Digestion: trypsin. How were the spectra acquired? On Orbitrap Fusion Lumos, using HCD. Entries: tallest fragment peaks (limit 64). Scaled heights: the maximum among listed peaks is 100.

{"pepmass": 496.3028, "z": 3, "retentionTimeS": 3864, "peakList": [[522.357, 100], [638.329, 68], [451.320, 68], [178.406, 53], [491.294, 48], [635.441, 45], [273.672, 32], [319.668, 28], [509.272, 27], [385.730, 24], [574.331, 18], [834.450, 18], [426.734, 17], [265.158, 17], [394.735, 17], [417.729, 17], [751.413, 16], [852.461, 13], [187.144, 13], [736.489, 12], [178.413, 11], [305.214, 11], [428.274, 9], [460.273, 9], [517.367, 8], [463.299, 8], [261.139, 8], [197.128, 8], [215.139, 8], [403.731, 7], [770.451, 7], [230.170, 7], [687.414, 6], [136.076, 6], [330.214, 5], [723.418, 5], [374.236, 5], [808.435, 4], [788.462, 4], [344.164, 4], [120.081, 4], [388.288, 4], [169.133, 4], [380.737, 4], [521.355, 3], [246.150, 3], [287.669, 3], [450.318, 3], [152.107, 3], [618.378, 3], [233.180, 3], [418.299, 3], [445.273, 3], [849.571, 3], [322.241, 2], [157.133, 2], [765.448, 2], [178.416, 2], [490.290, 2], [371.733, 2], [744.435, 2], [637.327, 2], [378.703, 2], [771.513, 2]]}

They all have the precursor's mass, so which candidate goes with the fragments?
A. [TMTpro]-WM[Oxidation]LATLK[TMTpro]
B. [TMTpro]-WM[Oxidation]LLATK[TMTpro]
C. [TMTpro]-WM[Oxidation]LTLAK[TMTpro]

C. b and y ions with a match: 6 for A, 6 for B and 9 for C.

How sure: very strong
Interpreted peaks:
451.320 → y_1
522.357 → y_2
635.441 → y_3
736.489 → y_4
849.571 → y_5
491.294 → b_1
638.329 → b_2
751.413 → b_3
852.461 → b_4
574.331 → b_2-CH4SO
687.414 → b_3-CH4SO
788.462 → b_4-CH4SO
834.450 → b_4-H2O
463.299 → a_1
723.418 → a_3
187.144 → internal-LT-CO
197.128 → internal-LT-H2O
215.139 → internal-LT
305.214 → cleaved tag